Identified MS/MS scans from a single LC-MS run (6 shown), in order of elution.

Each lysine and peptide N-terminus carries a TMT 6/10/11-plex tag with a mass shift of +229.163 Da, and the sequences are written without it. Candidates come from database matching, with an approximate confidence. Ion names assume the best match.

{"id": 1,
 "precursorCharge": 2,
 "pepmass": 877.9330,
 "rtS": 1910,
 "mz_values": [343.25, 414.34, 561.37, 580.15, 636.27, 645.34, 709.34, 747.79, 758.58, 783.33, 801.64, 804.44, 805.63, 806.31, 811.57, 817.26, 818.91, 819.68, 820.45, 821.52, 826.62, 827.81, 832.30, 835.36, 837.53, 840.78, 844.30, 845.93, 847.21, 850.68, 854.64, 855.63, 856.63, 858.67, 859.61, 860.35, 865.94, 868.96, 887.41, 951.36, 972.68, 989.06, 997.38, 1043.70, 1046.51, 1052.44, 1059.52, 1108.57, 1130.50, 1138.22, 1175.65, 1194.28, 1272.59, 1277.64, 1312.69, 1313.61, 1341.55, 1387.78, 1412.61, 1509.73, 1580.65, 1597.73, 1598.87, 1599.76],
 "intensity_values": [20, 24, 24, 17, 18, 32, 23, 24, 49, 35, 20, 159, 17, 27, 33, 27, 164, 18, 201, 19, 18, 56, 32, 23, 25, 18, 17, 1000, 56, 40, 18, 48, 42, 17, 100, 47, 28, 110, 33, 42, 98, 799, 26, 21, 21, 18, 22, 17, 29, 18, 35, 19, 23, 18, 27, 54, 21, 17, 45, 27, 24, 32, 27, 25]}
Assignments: 580.15 is y4, 709.34 is y5, 951.36 is y7, 1341.55 is y11, 414.34 is b2, 561.37 is b3, 804.44 is b6, 1046.51 is b8, 1175.65 is b9, 1580.65 is b12, 820.45 is y6-18, 868.96 is precursor-18(2+), 805.63 is b6 isotope, 821.52 is y6-18 isotope
Possible identities:
  ALFAGDIEEM(ox)EER (confidence 85%)
Theoretical neutral mass: 1753.8396 Da

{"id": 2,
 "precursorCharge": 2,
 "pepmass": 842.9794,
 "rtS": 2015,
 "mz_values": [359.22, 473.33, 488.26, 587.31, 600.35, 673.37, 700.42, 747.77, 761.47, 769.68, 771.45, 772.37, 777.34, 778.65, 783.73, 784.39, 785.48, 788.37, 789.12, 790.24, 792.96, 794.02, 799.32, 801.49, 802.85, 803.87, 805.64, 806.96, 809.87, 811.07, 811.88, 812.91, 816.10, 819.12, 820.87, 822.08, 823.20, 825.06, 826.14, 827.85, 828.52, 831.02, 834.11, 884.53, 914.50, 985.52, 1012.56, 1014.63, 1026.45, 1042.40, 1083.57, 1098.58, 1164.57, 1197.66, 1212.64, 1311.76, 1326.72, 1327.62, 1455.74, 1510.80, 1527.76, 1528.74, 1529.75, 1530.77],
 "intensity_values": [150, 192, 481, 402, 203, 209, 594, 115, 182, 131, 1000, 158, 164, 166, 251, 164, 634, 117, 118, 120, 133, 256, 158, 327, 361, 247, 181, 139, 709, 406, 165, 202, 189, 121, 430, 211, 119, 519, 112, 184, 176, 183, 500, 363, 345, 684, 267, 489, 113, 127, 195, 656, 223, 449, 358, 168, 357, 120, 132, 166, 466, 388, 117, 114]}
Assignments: 473.33 is y4, 673.37 is y6, 801.49 is y7, 914.50 is y8, 985.52 is y9, 1098.58 is y10, 1197.66 is y11, 1326.72 is y12, 359.22 is b1, 488.26 is b2, 587.31 is b3, 700.42 is b4, 771.45 is b5, 884.53 is b6, 1012.56 is b7, 1083.57 is b8, 1212.64 is b9, 1311.76 is b10, 1510.80 is b12, 784.39 is y7-17, 834.11 is precursor-18(2+), 772.37 is b5 isotope, 1327.62 is y12 isotope
Possible identities:
  EEVLALQAEVAQR (confidence 99%)
Theoretical neutral mass: 1683.9358 Da

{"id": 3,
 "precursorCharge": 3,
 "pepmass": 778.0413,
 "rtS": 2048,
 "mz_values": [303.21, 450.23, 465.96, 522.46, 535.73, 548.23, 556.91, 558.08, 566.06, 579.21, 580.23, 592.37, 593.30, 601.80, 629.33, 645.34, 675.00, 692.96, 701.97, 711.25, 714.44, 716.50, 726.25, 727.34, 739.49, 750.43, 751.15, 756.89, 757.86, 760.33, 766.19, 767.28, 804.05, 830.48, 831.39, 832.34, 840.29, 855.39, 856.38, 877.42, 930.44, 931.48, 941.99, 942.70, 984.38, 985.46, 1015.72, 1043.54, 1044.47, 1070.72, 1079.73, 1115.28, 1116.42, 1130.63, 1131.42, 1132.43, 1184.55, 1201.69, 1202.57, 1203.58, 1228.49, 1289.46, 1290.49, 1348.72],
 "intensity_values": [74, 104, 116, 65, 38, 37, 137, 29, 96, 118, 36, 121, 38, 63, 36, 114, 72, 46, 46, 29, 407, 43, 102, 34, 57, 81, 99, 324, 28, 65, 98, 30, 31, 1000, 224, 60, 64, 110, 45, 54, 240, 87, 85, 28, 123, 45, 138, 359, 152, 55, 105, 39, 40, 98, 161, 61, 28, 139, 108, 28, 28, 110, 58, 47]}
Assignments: 450.23 is y3, 579.21 is y4, 726.25 is y5, 855.39 is y6, 984.38 is y7, 1131.42 is y8, 1289.46 is y10, 645.34 is y10(2+), 701.97 is y11(2+), 751.15 is y12(2+), 629.33 is b4, 716.50 is b5, 930.44 is b7, 465.96 is b7(2+), 1043.54 is b8, 1130.63 is b9, 1201.69 is b10, 1348.72 is b11, 675.00 is b11(2+), 739.49 is b12(2+), 804.05 is b13(2+), 877.42 is b14(2+), 941.99 is b15(2+), 1015.72 is b16(2+), 1079.73 is b17(2+), 556.91 is b9-18(2+), 592.37 is b10-18(2+), 566.06 is b9(2+) or y8(2+), 580.23 is y4 isotope, 727.34 is y5 isotope, 856.38 is y6 isotope, 931.48 is b7 isotope, 985.46 is y7 isotope, 1044.47 is b8 isotope, 1132.43 is y8 isotope, 1202.57 is b10 isotope, 1290.49 is y10 isotope
Possible identities:
  TLNASDVLSAM(ox)EEM(ox)EFQR (confidence 99%)
Theoretical neutral mass: 2331.0926 Da

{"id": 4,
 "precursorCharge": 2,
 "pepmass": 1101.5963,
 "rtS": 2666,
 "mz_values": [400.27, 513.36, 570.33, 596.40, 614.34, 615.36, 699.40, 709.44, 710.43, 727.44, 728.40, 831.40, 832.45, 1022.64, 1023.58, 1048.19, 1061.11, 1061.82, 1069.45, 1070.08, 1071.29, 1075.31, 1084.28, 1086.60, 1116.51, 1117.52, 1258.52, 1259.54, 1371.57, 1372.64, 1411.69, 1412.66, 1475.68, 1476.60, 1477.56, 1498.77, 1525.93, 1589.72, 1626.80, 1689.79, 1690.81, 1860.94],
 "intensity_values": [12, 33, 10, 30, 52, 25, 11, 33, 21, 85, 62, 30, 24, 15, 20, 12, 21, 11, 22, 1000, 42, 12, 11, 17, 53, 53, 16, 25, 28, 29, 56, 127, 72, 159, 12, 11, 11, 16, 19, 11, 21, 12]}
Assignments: 1116.51 is y9, 1475.68 is y12, 400.27 is b2, 513.36 is b3, 614.34 is b4, 727.44 is b5, 1086.60 is b8, 596.40 is b4-18, 709.44 is b5-18, 1069.45 is b8-17, 1412.66 is b11-18, 615.36 is b4 isotope
Possible identities:
  GLLTIPM(ox)DNTEVAQWLR (confidence 90%)
Theoretical neutral mass: 2201.1717 Da

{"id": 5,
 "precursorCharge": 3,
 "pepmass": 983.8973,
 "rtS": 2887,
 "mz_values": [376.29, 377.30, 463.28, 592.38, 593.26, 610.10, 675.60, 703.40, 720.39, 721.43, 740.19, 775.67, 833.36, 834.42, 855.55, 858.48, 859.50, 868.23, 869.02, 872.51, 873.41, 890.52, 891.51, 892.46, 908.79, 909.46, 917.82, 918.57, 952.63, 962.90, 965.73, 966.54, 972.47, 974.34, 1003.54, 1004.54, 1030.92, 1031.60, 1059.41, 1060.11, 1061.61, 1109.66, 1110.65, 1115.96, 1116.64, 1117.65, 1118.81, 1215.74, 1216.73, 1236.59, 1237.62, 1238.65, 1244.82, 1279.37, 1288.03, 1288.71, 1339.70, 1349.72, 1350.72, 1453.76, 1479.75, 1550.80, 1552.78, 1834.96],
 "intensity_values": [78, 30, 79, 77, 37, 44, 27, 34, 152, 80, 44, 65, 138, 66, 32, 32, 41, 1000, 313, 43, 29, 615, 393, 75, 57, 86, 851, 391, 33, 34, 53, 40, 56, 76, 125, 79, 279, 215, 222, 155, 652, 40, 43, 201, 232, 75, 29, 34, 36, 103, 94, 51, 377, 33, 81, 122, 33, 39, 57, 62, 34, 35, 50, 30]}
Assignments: 376.29 is y1, 463.28 is y2, 592.38 is y3, 720.39 is y4, 833.36 is y5, 890.52 is y6, 1003.54 is y7, 1116.64 is y8, 1215.74 is y9, 1236.59 is b10, 1349.72 is b11, 868.23 is b15(2+), 917.82 is b16(2+), 1030.92 is b18(2+), 1059.41 is b19(2+), 1288.03 is b23(2+), 703.40 is y4-17, 872.51 is y6-18, 1115.96 is y19(2+) or b20(2+), 593.26 is y3 isotope, 721.43 is y4 isotope, 834.42 is y5 isotope, 891.51 is y6 isotope, 1004.54 is y7 isotope, 1117.65 is y8 isotope, 1237.62 is b10 isotope
Possible identities:
  FLGATTDTTVLEANAVLLGIQESK (confidence 99%)
Theoretical neutral mass: 2948.6476 Da

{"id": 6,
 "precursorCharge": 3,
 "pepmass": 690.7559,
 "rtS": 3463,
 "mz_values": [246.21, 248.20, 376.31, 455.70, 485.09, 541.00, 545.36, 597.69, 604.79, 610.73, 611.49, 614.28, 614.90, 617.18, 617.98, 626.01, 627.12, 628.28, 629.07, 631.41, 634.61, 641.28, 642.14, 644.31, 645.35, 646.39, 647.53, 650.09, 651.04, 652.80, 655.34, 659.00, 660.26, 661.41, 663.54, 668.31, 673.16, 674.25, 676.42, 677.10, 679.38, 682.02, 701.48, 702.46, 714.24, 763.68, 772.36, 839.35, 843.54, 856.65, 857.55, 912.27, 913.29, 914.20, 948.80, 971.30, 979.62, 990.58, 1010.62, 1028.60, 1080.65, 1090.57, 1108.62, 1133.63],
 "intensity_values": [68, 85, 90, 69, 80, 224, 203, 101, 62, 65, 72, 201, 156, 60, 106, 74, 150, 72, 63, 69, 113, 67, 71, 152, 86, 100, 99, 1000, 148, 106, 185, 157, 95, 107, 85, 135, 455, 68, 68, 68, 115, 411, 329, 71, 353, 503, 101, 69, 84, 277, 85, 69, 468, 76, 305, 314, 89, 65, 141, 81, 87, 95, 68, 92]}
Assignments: 246.21 is y2, 545.36 is y4, 644.31 is y5, 701.48 is y6, 772.36 is y7, 843.54 is y8, 990.58 is y9, 1080.65 is b8, 541.00 is b8(2+), 614.28 is b9(2+), 650.09 is b10(2+), 714.24 is b12(2+), 763.68 is b13(2+), 856.65 is b14(2+), 913.29 is b15(2+), 948.80 is b16(2+), 676.42 is b11-18(2+), 702.46 is y6 isotope
Possible identities:
  NLILNLGLFAAGVWLAR (confidence 90%)
Theoretical neutral mass: 2069.2353 Da

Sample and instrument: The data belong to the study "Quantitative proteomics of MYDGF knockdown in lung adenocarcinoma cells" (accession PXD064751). organism=Homo sapiens. The study examines which biological processes MYDGF regulates in lung cells, following its identification as a candidate regulator in EGFR wild-type lung adenocarcinoma. Cells from a normal lung fibroblast line, an EGFR wild-type and an EGFR-mutant adenocarcinoma line were treated with control or MYDGF siRNA and compared by TMT 6-plex proteomics. All six runs are strong cation exchange fractions of one pooled TMT mix. Protein in TEABC, TCEP reduction, MMTS alkylation, trypsin digestion, TMT 6-plex labelling and pooling; SCX fractionation then nano reversed-phase C18 LC-MS/MS on an Orbitrap Fusion Lumos. Cleavage enzyme: trypsin. The instrument was Orbitrap Fusion Lumos, and the fragmentation method was CID. Fragment masses are of low resolution, good to about 0.5 m/z.